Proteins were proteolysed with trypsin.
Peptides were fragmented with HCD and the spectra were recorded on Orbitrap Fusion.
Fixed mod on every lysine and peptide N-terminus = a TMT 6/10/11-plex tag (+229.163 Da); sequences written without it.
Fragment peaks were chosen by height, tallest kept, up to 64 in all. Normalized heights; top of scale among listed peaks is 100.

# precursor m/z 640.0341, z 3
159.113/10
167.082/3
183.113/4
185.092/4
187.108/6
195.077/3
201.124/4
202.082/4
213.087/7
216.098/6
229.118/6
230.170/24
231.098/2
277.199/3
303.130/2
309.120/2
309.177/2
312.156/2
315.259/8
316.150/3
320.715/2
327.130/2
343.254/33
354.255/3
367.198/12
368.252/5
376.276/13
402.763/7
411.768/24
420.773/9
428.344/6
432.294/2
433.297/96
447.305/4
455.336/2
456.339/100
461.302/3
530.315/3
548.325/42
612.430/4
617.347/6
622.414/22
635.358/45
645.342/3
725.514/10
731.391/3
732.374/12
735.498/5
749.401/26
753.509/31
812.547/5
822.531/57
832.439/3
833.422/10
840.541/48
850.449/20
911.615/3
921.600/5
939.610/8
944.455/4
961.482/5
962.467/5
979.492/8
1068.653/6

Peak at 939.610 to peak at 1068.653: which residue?
Gap: 129.043 | Match: glutamate (E) | Residue mass: 129.043

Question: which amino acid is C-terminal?
Lysine, written K.

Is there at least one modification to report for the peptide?
No.

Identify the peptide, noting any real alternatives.
* IIPSLSVETNSDGK | 0.99

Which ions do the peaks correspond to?
- 376.276: y1
- 433.297: y2
- 548.325: y3
- 635.358: y4
- 749.401: y5
- 850.449: y6
- 979.492: y7
- 343.254: b1
- 456.339: b2
- 753.509: b5
- 840.541: b6
- 939.610: b7
- 1068.653: b8
- 530.315: y3-H2O
- 617.347: y4-H2O
- 309.177: y4-H2O 2+
- 731.391: y5-H2O
- 732.374: y5-NH3
- 832.439: y6-H2O
- 833.422: y6-NH3
- 961.482: y7-H2O
- 962.467: y7-NH3
- 622.414: b4-H2O
- 735.498: b5-H2O
- 822.531: b6-H2O
- 921.600: b7-H2O
- 315.259: a1
- 428.344: a2
- 725.514: a5
- 812.547: a6
- 911.615: a7
- 159.113: internal SV-CO
- 167.082: internal PS-H2O
- 183.113: internal SL-H2O
- 185.092: internal PS
- 187.108: internal SV
- 201.124: internal SL
- 202.082: internal NS
- 213.087: internal ET-H2O
- 216.098: internal TN
- 229.118: internal VE
- 231.098: internal ET
- 303.130: internal TNS
- 316.150: internal SVE
- 230.170: cleaved tag

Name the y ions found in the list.
y1, y2, y3, y4, y5, y6 and y7.